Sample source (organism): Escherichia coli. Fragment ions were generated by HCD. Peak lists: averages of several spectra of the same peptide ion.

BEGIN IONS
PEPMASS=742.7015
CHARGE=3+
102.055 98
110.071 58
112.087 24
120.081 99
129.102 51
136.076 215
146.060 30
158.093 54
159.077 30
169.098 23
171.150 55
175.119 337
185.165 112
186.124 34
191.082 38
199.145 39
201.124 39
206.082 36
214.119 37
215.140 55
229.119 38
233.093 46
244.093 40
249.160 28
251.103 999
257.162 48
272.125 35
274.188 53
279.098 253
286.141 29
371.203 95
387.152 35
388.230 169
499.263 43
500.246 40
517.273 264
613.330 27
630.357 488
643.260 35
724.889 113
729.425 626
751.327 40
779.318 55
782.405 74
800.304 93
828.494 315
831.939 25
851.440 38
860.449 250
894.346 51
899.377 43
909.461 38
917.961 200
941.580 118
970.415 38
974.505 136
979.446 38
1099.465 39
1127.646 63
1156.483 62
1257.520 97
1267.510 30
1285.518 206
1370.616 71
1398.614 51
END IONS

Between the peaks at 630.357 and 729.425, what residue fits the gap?
Gap: 99.068 | Match: valine (V) | Residue mass: 99.068

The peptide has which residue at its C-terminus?
That is arginine (R).

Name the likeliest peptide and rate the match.
DYLDGVDVAEGELVVLENVR with a sodium ion in place of a proton (+21.982 Da) (unlocalised)
Certainty: very high
Competing matches: none

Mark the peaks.
ion	m/z
imm(E)	102.055
imm(R-NH3)	112.087
imm(Y)	136.076
y1-NH3	158.093
int(VV-CO)	171.150
y1	175.119
int(NV-CO)	186.124
int(VV)	199.145
int(LD-CO)	201.124
int(NV)	214.119
int(LD)	229.119
int(EN)	244.093
a2	251.103
y2-NH3	257.162
int(DGV)	272.125
y2	274.188
b2	279.098
int(LDG)	286.141
y3-NH3	371.203
int(AEGE)	387.152
y3	388.230
y4-H2O	499.263
y4-NH3	500.246
y4	517.273
y5-NH3	613.330
y5	630.357
y6	729.425
y14++	782.405
b7	800.304
y7	828.494
y15++	831.939
y16-H2O++	851.440
y16++	860.449
b8	899.377
y17++	917.961
y8	941.580
b9	970.415
y18++	974.505
b10	1099.465
y10	1127.646
b11	1156.483
a12	1257.520
b12-H2O	1267.510
b12	1285.518
a13	1370.616
b13	1398.614

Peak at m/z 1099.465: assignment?
Assignment for m/z 1099.465: b10, i.e. the first 10 residues (DYLDGVDVAE), charge 1+.

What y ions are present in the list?
y1, y2, y3, y4, y5, y6, y7, y8, y10, y14, y15, y16, y17 and y18.